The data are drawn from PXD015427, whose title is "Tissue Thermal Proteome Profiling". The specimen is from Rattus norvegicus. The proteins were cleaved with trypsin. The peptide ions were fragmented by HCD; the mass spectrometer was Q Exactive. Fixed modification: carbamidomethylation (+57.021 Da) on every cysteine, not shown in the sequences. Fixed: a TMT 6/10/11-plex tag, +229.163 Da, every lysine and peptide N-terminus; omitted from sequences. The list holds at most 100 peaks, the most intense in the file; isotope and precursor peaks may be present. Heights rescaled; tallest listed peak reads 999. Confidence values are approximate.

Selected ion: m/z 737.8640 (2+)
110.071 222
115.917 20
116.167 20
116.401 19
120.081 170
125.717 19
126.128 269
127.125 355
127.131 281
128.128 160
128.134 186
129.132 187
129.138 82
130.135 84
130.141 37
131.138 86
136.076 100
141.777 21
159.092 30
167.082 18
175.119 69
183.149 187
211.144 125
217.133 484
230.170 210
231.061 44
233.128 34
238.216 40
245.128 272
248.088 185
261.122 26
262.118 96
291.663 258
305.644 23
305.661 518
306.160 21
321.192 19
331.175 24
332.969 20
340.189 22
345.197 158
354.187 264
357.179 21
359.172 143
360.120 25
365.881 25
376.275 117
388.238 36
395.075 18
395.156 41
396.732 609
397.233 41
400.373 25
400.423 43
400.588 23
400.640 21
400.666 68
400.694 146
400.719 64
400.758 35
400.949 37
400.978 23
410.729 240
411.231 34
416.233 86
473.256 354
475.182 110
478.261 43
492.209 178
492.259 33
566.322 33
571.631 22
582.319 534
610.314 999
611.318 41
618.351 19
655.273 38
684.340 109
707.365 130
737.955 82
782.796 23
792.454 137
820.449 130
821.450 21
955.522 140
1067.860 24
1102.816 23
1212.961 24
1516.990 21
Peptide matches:
* DAGHPLYPFND (confidence 99%)
Chemical formula: C65[13C]4H96N15[15N]O20 | Error: +2.9 ppm | Explained intensity: 71% | Cleavages seen: 9 of 10 | Species: Rattus norvegicus | Observed mass: 1473.713 Da | Termini: one end was not made by the enzyme | Order taken from the database: N10-D11
Ions assigned:
m/z 248.088: y2+
m/z 395.156: y3+
m/z 492.209: y4+
m/z 655.273: y5+
m/z 345.197: b1+
m/z 416.233: b2+
m/z 473.256: b3+
m/z 610.314: b4+
m/z 707.365: b5+
m/z 354.187: b5++
m/z 820.449: b6+
m/z 410.729: b6++
m/z 492.259: b7++
m/z 231.061: y2-NH3+
m/z 475.182: y4-NH3+
m/z 388.238: a2+
m/z 582.319: a4+
m/z 792.454: a6+
m/z 183.149: internal-PL-CO
m/z 211.144: internal-PL
m/z 217.133: internal-PF-CO
m/z 233.128: internal-YP-CO
m/z 245.128: internal-PF
m/z 261.122: internal-YP
m/z 262.118: internal-FN
m/z 359.172: internal-PFN
m/z 110.071: imm H
m/z 120.081: imm F
m/z 136.076: imm Y
m/z 230.170: tag ion
m/z 126.128: tag reporter
m/z 127.125: tag reporter
m/z 127.131: tag reporter
m/z 128.128: tag reporter
m/z 128.134: tag reporter
m/z 129.132: tag reporter
m/z 129.138: tag reporter
m/z 130.135: tag reporter
m/z 130.141: tag reporter
m/z 131.138: tag reporter
m/z 411.231: b6++ M+1
m/z 611.318: b4+ M+1
m/z 821.450: b6+ M+1